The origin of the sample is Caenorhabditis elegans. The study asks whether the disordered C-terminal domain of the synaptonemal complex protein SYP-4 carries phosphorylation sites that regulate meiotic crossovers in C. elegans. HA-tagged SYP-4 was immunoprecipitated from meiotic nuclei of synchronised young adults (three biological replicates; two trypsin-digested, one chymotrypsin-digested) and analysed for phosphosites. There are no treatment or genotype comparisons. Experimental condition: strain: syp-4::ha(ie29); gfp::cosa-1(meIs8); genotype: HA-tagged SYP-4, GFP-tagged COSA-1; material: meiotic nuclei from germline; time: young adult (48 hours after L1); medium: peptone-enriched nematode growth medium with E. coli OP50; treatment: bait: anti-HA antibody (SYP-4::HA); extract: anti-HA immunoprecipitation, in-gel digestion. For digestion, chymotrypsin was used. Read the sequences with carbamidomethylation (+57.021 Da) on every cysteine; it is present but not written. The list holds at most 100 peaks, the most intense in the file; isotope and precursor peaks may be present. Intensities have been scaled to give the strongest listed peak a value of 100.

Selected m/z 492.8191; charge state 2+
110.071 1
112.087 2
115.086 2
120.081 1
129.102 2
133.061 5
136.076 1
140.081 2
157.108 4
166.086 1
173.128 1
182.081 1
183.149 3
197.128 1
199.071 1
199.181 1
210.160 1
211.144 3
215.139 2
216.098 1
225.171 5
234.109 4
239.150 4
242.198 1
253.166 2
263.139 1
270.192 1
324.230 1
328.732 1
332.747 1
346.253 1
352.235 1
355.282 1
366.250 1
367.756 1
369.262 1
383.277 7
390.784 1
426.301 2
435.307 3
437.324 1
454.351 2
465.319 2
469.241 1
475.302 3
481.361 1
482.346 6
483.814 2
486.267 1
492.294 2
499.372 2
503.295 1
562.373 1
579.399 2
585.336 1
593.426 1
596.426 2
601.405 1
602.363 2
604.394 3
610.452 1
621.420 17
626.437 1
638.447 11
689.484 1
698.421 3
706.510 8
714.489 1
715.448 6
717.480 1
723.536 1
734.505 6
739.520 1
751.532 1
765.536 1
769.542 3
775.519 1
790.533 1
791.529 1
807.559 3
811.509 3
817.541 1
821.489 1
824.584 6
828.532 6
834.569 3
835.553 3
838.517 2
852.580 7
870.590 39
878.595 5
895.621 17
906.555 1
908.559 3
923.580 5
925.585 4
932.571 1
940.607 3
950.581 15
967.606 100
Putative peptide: RLIVRITN (very strong, 99%)
Calculated mass: 983.6240 Da
Mass error: -0.4 ppm
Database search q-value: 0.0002
From protein: Large ribosomal subunit protein uL18 (rpl-5, P49405)
Residues: 50-57
Measured neutral mass: 983.624 Da
Specificity: one end was not made by the enzyme
Order not fixed by the main ion series: none
Ions assigned: imm. R-NH3 = 112.09, y1 = 133.06, y2-H2O = 216.10, y2 = 234.11, a2 = 242.20, b2-NH3 = 253.17, b2 = 270.19, a3 = 355.28, b3-NH3 = 366.25, b6-NH3^2+ = 367.76, int. IVR = 369.26, b3 = 383.28, a4 = 454.35, b4-NH3 = 465.32, b4 = 482.35, prec-H2O^2+ = 483.81, y4-NH3 = 486.27, y4 = 503.30, y5-NH3 = 585.34, y5 = 602.36, a5 = 610.45, b5-NH3 = 621.42, b5 = 638.45, y6-NH3 = 698.42, y6 = 715.45, a6 = 723.54, b6-NH3 = 734.51, b6 = 751.53, y7-NH3 = 811.51, a7 = 824.58, y7 = 828.53, b7-H2O = 834.57, b7-NH3 = 835.55, b7 = 852.58